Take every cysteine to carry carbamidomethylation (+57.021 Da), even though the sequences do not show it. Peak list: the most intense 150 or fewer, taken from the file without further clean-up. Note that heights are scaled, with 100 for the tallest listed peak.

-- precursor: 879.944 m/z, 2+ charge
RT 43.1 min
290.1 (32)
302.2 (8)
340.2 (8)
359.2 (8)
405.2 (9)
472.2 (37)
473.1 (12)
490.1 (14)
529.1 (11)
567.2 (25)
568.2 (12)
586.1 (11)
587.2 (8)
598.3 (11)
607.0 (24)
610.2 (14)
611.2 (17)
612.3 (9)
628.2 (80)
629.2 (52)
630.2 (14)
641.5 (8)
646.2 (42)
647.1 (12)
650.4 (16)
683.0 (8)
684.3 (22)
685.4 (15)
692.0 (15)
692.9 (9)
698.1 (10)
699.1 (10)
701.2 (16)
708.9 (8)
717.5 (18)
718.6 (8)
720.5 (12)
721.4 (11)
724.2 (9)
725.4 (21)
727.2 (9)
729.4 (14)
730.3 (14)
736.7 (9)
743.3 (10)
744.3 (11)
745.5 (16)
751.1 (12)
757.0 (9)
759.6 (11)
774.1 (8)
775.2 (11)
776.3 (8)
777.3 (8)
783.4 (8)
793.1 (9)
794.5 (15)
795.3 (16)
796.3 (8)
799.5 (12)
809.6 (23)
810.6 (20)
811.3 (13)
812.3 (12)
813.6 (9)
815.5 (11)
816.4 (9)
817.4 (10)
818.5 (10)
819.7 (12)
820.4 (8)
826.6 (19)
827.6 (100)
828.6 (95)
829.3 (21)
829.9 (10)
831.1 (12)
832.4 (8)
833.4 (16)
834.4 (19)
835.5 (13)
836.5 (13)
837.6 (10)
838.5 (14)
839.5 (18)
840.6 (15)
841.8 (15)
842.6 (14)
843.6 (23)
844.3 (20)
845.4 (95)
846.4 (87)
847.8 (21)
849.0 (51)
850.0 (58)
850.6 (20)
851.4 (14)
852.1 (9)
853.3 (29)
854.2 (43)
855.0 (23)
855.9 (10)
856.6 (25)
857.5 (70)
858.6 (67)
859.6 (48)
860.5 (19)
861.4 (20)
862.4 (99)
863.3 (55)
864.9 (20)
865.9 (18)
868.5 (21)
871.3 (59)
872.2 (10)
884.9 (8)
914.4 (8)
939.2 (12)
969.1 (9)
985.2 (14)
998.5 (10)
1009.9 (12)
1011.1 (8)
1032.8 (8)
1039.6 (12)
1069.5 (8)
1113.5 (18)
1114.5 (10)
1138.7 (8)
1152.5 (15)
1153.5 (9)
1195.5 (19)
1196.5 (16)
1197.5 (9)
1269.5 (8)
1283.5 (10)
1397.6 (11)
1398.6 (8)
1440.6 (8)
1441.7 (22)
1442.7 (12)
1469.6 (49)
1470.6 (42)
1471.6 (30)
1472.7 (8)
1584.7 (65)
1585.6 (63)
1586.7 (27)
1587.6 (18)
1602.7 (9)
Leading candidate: no peptide assigned
Observed mass: 1757.873 Da

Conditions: Experimental condition: material: liver. Peptides were produced with trypsin as the protease. Precursor fragmentation: CID. Low-resolution MS/MS; allow 0.5 m/z on fragment masses.